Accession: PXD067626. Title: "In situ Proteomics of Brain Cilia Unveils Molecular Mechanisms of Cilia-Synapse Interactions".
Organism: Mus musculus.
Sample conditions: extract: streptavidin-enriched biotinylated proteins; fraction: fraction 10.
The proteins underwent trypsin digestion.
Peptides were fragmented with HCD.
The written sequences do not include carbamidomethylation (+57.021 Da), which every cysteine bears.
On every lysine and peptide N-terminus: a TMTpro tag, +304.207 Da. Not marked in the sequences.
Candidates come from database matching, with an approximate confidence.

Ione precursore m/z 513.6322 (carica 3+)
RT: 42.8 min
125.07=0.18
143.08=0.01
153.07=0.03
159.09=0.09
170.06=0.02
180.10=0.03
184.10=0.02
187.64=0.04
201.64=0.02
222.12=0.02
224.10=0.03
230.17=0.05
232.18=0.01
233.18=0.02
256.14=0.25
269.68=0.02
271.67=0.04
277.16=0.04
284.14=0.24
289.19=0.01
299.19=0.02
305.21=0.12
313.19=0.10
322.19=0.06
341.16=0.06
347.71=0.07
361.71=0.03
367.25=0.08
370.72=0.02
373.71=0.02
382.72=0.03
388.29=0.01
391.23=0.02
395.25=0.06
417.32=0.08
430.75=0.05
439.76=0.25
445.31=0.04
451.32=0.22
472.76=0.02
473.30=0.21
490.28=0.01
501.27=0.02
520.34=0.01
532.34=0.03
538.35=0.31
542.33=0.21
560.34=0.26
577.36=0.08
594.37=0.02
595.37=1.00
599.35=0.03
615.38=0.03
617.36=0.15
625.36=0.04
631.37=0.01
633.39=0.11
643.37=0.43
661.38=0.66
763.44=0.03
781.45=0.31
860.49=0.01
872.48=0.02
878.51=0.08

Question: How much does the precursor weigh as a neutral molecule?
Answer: 1537.875 Da, obtained as 3 × (m/z − 1.00728).

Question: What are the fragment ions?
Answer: 451.32 -> y1 | 538.35 -> y2 | 269.68 -> y2++ | 595.37 -> y3 | 781.45 -> y4 | 391.23 -> y4++ | 878.51 -> y5 | 439.76 -> y5++ | 490.28 -> y6++ | 473.30 -> b2 | 560.34 -> b3 | 661.38 -> b4 | 520.34 -> y2-H2O | 577.36 -> y3-H2O | 289.19 -> y3-H2O++ | 763.44 -> y4-H2O | 382.72 -> y4-NH3++ | 860.49 -> y5-H2O | 430.75 -> y5-H2O++ | 542.33 -> b3-H2O | 643.37 -> b4-H2O | 445.31 -> a2 | 532.34 -> a3 | 633.39 -> a4 | 256.14 -> int(PW-CO) | 284.14 -> int(PW) | 341.16 -> int(PWG) | 159.09 -> W immonium | 305.21 -> cleaved tag

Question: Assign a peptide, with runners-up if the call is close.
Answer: PASTPWGSK 0.99

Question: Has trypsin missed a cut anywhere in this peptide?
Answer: None.